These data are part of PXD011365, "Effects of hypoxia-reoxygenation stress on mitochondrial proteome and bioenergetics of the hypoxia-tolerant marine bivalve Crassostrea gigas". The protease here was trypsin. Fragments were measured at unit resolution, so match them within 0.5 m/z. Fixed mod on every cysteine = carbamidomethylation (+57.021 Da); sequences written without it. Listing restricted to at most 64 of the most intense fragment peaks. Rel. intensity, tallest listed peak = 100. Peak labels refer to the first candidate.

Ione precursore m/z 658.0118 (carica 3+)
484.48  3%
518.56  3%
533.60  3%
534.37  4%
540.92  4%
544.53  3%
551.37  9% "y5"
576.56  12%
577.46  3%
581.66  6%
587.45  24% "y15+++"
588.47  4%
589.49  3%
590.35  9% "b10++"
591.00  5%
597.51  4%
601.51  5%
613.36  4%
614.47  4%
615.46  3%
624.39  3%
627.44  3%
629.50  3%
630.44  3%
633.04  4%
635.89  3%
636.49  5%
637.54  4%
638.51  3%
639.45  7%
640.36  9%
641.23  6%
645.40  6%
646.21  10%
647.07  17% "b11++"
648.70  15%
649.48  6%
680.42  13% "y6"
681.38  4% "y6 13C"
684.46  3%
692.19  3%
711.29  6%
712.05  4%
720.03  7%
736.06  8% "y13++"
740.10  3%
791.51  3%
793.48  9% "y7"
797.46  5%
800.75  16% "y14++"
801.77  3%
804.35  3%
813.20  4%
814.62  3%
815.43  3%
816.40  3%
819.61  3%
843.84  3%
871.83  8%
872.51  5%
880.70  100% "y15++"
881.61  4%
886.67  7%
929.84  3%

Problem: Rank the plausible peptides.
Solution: LVCESILHNLLEGPYSK
How sure: 99%